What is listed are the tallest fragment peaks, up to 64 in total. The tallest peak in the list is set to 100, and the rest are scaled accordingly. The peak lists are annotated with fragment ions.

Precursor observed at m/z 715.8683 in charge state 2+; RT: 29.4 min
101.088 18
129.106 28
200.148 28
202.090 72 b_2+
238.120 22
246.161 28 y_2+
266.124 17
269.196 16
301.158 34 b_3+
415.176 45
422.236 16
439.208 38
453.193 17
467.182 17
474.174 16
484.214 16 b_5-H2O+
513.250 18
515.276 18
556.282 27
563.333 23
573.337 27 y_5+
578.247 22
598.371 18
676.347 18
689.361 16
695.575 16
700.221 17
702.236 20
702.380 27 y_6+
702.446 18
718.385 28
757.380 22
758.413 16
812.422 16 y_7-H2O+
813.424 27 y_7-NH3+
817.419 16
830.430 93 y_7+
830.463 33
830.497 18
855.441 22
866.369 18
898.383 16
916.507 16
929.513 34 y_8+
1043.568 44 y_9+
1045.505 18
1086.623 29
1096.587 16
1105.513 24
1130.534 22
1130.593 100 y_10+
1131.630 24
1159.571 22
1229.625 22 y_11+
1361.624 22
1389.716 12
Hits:
1. SNVSNVQEVVEAR, probability 0.99
PTMs: none; Calculated mass: 1429.7161 Da; Precursor mass error: +4.1 ppm; Bonds covered: 8 of 12; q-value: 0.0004

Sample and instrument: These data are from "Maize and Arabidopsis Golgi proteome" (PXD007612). Species listed for the study: Arabidopsis thaliana and Zea mays. Digested with trypsin. Run on TripleTOF 5600.